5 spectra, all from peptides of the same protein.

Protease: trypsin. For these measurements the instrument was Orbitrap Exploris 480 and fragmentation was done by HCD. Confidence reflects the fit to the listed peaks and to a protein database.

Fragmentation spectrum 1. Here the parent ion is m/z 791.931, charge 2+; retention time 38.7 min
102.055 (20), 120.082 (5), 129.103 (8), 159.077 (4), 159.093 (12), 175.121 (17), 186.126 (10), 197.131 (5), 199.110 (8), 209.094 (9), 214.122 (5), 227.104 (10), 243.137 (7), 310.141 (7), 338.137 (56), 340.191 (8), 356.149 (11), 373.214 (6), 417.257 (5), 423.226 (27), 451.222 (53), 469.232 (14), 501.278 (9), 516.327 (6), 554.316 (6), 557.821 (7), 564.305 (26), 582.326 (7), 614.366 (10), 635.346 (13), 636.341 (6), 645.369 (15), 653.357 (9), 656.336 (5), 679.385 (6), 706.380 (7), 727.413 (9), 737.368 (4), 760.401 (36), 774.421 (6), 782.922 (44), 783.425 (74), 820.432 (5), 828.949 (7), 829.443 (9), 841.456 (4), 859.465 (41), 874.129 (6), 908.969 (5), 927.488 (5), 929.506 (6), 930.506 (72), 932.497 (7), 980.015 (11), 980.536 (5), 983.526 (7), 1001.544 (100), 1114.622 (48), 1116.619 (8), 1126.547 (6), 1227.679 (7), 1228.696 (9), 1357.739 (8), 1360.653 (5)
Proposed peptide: EPELLAAVDEVNKR
Probability: 99%
Close rivals: none close
Annotated peaks:
- y1, 175.12
- y3, 417.26
- y4, 516.33
- y5, 645.37
- y6, 760.40
- y7, 859.47
- y8, 930.51
- y9, 1001.54
- y9^2, 501.28
- y10, 1114.62
- y10^2, 557.82
- y11^2, 614.37
- y13^2, 727.41
- b2, 227.10
- b3, 356.15
- b4, 469.23
- b5, 582.33
- b6, 653.36
- y7-H2O, 841.46
- y9-H2O, 983.53
- b2-H2O, 209.09
- b3-H2O, 338.14
- b4-H2O, 451.22
- b5-H2O, 564.31
- b6-H2O, 635.35
- b7-H2O, 706.38
- a1, 102.06
- a2, 199.11
- precursor-H2O^2, 782.92
- precursor-NH3^2, 783.43
- internal-VN-CO, 186.13
- internal-VN, 214.12
- internal-EL, 243.14
- internal-PEL, 340.19

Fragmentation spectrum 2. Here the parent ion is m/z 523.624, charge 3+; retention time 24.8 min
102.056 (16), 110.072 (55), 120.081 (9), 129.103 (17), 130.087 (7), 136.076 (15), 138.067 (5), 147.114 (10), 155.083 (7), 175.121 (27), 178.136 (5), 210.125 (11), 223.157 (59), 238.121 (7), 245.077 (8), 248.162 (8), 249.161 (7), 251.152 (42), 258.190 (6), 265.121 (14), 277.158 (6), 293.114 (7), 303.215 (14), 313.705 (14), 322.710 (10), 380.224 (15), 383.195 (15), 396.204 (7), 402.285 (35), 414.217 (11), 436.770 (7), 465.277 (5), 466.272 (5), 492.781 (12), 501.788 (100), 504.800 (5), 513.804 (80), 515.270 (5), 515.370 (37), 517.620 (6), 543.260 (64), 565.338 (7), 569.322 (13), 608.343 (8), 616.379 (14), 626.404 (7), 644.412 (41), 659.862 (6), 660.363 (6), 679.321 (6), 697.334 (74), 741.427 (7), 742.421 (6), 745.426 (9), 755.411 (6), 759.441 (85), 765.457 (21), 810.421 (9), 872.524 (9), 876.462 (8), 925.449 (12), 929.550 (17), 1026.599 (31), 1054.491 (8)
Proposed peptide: HIYEPGLDELVKR
Probability: 99%
Close rivals: none close
Annotated peaks:
- y1, 175.12
- y2, 303.22
- y3, 402.29
- y4, 515.37
- y4^2, 258.19
- y5, 644.41
- y5^2, 322.71
- y6, 759.44
- y6^2, 380.22
- y7, 872.52
- y7^2, 436.77
- y8, 929.55
- y8^2, 465.28
- y9, 1026.60
- y9^2, 513.80
- y11^2, 659.86
- b2, 251.15
- b3, 414.22
- b4, 543.26
- b6, 697.33
- b7, 810.42
- b8, 925.45
- b9, 1054.49
- y5-H2O, 626.40
- y5-H2O^2, 313.71
- y6-H2O, 741.43
- y6-NH3, 742.42
- y9-H2O^2, 504.80
- y10-H2O^2, 569.32
- b3-H2O, 396.20
- b6-H2O, 679.32
- a2, 223.16
- precursor-H2O^3, 517.62
- internal-PG, 155.08
- internal-DE, 245.08
- internal-IY-CO, 249.16
- internal-YE-CO, 265.12
- internal-IY, 277.16
- internal-YE, 293.11
- internal-PGLD, 383.20
- immonium E, 102.06
- immonium H, 110.07
- immonium Y, 136.08
- y11^2 iso1, 660.36

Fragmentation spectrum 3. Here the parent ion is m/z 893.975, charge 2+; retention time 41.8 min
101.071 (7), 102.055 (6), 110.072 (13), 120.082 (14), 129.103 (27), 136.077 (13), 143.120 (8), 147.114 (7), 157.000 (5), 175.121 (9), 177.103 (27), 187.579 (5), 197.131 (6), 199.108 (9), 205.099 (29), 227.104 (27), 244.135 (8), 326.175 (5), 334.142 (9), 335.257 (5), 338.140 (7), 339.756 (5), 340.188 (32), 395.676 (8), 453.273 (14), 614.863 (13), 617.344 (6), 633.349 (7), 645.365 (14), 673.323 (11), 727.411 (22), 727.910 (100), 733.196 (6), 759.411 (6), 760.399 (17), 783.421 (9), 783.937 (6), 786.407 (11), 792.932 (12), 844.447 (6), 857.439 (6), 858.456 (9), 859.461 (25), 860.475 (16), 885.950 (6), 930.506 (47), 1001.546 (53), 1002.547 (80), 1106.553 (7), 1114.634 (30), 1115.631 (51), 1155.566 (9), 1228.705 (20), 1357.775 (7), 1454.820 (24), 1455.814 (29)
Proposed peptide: GFEPELLAAVDEVNKR
Probability: 99%
Close rivals: none close
Annotated peaks:
- y1, 175.12
- y5, 645.37
- y6, 760.40
- y7, 859.46
- y8, 930.51
- y9, 1001.55
- y10, 1114.63
- y13^2, 727.41
- b2, 205.10
- b3, 334.14
- b6, 673.32
- b7, 786.41
- b8, 857.44
- y14-NH3^2, 783.42
- a2, 177.10
- internal-PEL, 340.19
- internal-PELL, 453.27
- immonium E, 102.06
- immonium F, 120.08

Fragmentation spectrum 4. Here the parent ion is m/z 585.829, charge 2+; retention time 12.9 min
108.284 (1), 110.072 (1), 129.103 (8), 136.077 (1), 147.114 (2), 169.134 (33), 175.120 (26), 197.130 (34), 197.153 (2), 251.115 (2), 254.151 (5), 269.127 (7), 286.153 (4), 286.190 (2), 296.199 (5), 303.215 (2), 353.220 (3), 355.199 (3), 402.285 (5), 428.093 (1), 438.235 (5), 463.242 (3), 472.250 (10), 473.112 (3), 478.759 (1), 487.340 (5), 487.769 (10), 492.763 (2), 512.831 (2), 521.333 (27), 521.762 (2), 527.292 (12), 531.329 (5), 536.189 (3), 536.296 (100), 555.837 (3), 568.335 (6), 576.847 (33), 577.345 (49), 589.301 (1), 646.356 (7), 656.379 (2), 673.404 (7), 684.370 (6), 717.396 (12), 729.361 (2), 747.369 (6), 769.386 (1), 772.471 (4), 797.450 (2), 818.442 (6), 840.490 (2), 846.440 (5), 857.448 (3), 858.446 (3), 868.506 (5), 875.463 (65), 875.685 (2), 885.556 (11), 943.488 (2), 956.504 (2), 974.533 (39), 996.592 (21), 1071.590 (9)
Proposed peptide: VPVGTADEVRK
Probability: 99%
Close rivals: none close
Annotated peaks:
- y1, 147.11
- y2, 303.22
- y3, 402.29
- y4, 531.33
- y5, 646.36
- y6, 717.40
- y7, 818.44
- y8, 875.46
- y8^2, 438.24
- y9, 974.53
- y9^2, 487.77
- y10, 1071.59
- y10^2, 536.30
- b2, 197.13
- b3, 296.20
- b4, 353.22
- y1-H2O, 129.10
- y2-NH3, 286.19
- y8-H2O, 857.45
- y10-H2O^2, 527.29
- a2, 169.13
- internal-PVG, 254.15
- internal-PVGT, 355.20

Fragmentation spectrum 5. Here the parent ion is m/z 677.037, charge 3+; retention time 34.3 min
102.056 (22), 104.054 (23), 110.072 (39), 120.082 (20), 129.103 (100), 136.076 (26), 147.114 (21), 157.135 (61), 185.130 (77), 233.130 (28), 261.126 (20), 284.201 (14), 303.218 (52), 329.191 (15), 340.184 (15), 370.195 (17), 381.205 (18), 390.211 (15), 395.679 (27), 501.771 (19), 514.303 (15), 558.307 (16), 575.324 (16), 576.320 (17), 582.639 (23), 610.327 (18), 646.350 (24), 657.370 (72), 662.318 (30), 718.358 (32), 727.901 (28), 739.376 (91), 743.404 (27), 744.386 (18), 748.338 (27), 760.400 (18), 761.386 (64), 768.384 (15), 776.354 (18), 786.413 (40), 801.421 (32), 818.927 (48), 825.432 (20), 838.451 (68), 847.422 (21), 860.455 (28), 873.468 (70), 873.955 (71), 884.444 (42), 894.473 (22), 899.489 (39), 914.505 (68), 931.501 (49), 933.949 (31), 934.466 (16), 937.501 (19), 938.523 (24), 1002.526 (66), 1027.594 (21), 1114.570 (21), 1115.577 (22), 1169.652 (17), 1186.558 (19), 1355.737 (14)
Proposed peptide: KIGFEPELLAAVDEVN[Deamidated]KR
Probability: 90%
Close rivals: none close
Annotated peaks:
- y2, 303.22
- y5, 646.35
- y6, 761.39
- y7, 860.46
- y8, 931.50
- y9, 1002.53
- y9^2, 501.77
- y10^2, 558.31
- y13^2, 727.90
- y16^2, 894.47
- b5, 575.32
- b7, 801.42
- b8, 914.51
- b9, 1027.59
- b9^2, 514.30
- b11, 1169.65
- b11-H2O^2, 576.32
- immonium E, 102.06
- immonium F, 120.08

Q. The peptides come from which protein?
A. UDP-glucose 6-dehydrogenase (C3Y92_12650, A0A4P6I2H5, Solidesulfovibrio carbinolicus).

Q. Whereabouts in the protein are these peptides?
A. HIYEPGLDELVKR (45-57), VPVGTADEVRK (122-132), KIGFEPELLAAVDEVNKR (280-297), GFEPELLAAVDEVNKR (282-297), EPELLAAVDEVNKR (284-297).

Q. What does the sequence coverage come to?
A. 9% of the sequence (42 out of 446 residues).